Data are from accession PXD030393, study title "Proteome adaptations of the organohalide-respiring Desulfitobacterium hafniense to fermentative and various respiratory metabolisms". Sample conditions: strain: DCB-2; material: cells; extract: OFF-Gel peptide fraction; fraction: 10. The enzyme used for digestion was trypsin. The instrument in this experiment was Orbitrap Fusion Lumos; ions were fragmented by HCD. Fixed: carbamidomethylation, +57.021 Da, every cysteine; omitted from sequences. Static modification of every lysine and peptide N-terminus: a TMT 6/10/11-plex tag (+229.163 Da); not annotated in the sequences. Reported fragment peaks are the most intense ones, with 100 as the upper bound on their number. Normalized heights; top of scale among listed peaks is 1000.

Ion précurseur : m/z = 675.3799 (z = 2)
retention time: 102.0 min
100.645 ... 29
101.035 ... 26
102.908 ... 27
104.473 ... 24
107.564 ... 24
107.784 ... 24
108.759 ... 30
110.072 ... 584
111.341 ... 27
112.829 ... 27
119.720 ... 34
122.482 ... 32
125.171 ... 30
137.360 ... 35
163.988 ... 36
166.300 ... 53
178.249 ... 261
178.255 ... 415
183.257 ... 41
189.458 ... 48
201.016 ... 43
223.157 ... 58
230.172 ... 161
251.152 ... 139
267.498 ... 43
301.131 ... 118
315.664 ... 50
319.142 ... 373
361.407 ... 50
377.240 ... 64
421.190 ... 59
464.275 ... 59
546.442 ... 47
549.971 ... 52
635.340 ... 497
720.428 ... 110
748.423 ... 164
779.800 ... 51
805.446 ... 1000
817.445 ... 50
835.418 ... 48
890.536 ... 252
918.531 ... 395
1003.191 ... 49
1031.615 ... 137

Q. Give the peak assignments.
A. 319.142 = y2 | 377.240 = b1 | 464.275 = b2 | 635.340 = b4 | 748.423 = b5 | 805.446 = b6 | 918.531 = b7 | 1031.615 = b8 | 301.131 = y2-H2O | 720.428 = a5 | 890.536 = a7 | 223.157 = LH-CO internal | 251.152 = LH internal | 110.072 = immonium H | 230.172 = intact tag

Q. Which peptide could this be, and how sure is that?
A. FSGNLGILHY
Match confidence: confident, 99%

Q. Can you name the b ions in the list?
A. b1, b2, b4, b5, b6, b7 and b8.

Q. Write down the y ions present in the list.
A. y2.